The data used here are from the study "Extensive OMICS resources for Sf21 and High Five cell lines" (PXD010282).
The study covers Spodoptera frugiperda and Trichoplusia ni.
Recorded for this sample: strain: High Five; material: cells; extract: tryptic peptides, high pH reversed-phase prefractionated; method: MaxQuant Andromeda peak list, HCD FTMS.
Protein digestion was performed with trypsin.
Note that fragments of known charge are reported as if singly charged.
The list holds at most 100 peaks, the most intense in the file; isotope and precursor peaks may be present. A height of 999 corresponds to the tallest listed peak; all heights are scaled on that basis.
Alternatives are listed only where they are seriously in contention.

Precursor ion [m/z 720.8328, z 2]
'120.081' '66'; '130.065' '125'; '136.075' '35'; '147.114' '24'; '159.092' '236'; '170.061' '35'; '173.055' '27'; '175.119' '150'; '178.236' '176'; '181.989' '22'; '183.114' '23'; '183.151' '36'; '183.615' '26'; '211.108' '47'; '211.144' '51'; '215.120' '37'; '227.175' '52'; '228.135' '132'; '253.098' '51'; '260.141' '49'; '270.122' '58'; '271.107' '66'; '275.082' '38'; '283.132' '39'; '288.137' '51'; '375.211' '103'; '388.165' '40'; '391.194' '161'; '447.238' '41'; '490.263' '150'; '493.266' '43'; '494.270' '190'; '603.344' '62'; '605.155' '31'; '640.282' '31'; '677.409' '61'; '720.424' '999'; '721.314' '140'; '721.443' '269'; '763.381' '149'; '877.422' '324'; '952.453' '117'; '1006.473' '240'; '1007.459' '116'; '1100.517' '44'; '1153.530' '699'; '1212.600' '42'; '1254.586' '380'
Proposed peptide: WTFENC[Carbamidomethyl]IVTDR
Estimated confidence: 0.99
Alternative assignments: nothing close
Chemical formula: C63H93N17O20S; Backbone bonds with an ion: 9 of 10; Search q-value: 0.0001; Protein: Pre-rRNA-processing protein TSR1 homolog (LOC113502382, A0A7E5WGA3); Position in protein: 768-778; Measured neutral mass: 1439.651 Da
Fragment matches: 120.08 [Imm-F], 159.09 [Imm-W], 175.12 [y_1], 260.14 [a_2], 270.12 [b_2-18], 275.08 [internal NC[Carbamidomethyl]], 288.14 [b_2], 388.17 [internal NC[Carbamidomethyl]I], 391.19 [y_3], 490.26 [y_4], 603.34 [y_5], 763.38 [y_6], 877.42 [y_7], 1006.47 [y_8], 1153.53 [y_9], 1254.59 [y_10]